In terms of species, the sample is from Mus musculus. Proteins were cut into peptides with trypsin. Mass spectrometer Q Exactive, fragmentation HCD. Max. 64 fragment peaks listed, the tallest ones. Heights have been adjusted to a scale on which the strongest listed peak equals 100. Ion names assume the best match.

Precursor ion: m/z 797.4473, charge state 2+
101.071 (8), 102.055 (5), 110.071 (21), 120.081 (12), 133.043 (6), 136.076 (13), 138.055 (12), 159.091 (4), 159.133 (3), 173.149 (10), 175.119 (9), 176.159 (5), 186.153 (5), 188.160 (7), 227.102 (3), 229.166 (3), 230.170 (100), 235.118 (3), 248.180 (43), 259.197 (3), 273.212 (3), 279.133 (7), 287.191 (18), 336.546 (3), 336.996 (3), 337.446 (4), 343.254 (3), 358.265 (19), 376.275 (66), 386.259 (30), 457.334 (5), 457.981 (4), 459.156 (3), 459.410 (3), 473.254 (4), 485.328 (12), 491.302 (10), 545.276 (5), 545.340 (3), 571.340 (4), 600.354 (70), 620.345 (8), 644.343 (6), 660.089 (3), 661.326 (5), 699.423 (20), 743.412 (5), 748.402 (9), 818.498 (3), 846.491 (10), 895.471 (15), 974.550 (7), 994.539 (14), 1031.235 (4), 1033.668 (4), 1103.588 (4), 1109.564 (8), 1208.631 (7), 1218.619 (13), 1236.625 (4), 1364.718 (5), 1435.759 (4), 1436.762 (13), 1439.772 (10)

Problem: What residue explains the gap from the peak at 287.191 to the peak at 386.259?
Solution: Observed 99.068, residue mass 99.068, matched to valine (V).

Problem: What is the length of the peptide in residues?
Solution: A total of 10 residues.

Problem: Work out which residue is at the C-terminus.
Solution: Lysine (K).

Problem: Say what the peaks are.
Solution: 101.07 immonium Q, 102.06 immonium E, 120.08 immonium F, 230.17 tag ion, 259.20 a1, 287.19 b1, 358.27 a2, 376.28 y1, 386.26 b2, 457.33 a3, 485.33 b3, 491.30 y2, 600.35 b4, 620.35 y3, 699.42 b5, 748.40 y4, 818.50 a6, 846.49 b6, 895.47 y5, 974.55 b7, 994.54 y6, 1103.59 b8, 1109.56 y7, 1208.63 y8, 1218.62 b9

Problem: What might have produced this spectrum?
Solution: (+229.16)-GVVDVFQEDK(+229.16)
How sure: high

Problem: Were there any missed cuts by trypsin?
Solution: Missed sites: 0.

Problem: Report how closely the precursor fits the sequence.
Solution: The m/z calculates to 797.4481, so the error is -1.0 ppm.

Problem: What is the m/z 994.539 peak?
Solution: The peak at m/z 994.539 comes from y6, that is, the last 6 residues (VFQEDK), charge 1+.

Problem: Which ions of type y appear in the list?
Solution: y1, y2, y3, y4, y5, y6, y7 and y8.